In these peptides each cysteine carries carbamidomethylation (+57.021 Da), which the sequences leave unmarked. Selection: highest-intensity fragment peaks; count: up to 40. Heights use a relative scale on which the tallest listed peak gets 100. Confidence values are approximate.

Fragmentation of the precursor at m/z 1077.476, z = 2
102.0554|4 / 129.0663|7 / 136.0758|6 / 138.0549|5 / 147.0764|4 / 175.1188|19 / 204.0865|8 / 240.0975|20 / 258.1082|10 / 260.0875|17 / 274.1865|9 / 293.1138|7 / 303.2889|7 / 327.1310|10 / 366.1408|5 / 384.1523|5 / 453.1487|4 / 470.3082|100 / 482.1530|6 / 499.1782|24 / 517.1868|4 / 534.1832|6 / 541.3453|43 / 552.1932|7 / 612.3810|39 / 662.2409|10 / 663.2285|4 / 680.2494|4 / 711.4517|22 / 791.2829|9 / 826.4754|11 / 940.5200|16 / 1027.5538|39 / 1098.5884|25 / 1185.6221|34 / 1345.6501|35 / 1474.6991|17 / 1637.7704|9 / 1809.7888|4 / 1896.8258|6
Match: EQSGDYECSASNDVAAPVVR (99%)
Calculated mass: 2152.9331 Da
Explained intensity: 90%
Cleavages seen: 16 of 19
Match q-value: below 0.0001
From protein: Neurotrimin (NTM, Q9P121)
Protein positions: 194-213
Order not shown by the fragments: E1-Q2, G4-D5, P17-V18
Annotated peaks: 470.3082: y_4+, 541.3453: y_5+, 1027.5538: y_10+, 612.3810: y_6+, 1345.6501: y_13+, 1185.6221: y_12+, 1098.5884: y_11+, 499.1782: b_5-H2O+, 711.4517: y_7+, 240.0975: b_2-H2O+, 175.1188: y_1+, 1474.6991: y_14+, 260.0875: internal-SGD, 940.5200: y_9+, 826.4754: y_8+, 327.1310: b_3-H2O+, 662.2409: b_6-H2O+, 258.1082: b_2+, 791.2829: b_7-H2O+, 1637.7704: y_15+, 274.1865: y_2+, 293.1138: internal-YE, 136.0758: immonium Y, 1896.8258: y_18+, 384.1523: b_4-H2O+, 517.1868: b_5+, 663.2285: b_6-NH3+, 680.2494: b_6+, 102.0554: a_1+, 1809.7888: y_17+

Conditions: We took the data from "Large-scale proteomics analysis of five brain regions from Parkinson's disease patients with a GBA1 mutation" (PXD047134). Source species: Homo sapiens. Sample details: material: brain tissue; clinical group: control. Protease for the digest: trypsin. Mass spectrometer Q Exactive HF, fragmentation HCD.